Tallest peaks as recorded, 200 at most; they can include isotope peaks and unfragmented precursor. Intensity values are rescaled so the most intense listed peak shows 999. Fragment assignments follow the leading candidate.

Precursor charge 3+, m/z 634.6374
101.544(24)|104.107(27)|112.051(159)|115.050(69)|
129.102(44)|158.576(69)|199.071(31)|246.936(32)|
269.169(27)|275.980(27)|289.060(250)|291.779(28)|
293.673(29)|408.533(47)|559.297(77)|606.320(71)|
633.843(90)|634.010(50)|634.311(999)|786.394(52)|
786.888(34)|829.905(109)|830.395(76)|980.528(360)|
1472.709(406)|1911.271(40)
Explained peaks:
1472.709 y13
786.394 y14 2+ +V
829.905 y15 2+ +S
115.050 b2 +GG
129.102 y1-H2O
786.888 y14 2+ iso1
Peptide: GGESVNDQGAEDQRQALK [tentative, 60%]
Neutral mass: 1900.890 Da

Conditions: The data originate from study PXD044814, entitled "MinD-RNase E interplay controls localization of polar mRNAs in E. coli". The sample was sourced from Escherichia coli. Minicells purified and lysed; anti-GFP pull-down of MS2-GFP-bound mRNA-protein complexes; on-bead trypsin digestion, C18 stage tips; nano-UPLC (Easy-nLC1000) 240-min gradient on Q Exactive Plus, HCD; MaxQuant/Perseus analysis. The sample: strain: chi1488 (minicell-producing); material: minicells (cell poles); extract: anti-GFP pull-down of MS2-GFP-bound RNA, on-bead tryptic digest. Peptides were generated by digestion with trypsin. Spectra from Q Exactive Plus. Fragments with a clear isotope pattern were recalculated as singly charged ions.